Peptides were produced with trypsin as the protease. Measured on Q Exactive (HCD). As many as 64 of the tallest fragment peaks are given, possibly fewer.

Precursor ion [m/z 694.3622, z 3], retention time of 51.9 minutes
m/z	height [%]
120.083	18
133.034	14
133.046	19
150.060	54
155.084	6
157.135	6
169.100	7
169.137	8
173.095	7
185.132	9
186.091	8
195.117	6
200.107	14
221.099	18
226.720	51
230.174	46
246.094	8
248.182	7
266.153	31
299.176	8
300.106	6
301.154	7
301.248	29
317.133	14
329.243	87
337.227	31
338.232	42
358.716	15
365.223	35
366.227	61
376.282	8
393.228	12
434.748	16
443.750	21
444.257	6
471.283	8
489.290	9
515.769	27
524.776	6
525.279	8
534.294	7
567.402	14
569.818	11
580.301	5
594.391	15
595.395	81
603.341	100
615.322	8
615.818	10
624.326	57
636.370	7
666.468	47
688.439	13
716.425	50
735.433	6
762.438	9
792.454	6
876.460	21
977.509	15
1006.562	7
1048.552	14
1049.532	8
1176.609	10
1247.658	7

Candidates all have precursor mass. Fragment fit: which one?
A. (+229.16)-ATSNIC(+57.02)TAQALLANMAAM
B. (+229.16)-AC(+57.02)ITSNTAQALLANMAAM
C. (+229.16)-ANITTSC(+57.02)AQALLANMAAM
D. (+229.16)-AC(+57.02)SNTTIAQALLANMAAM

Option A: (+229.16)-ATSNIC(+57.02)TAQALLANMAAM.

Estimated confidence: 0.99
Assigned peaks: 150.060 [y1+], 221.099 [y2+], 603.341 [b4+], 716.425 [b5+], 876.460 [b6+], 977.509 [b7+], 1048.552 [b8+], 1176.609 [b9+], 1247.658 [b10+], 471.283 [b3-H2O+], 688.439 [a5+], 299.176 [int. LAN], 301.154 [int. TAQ], 317.133 [int. ANM], 133.046 [immonium C(cam)], 230.174 [tag ion]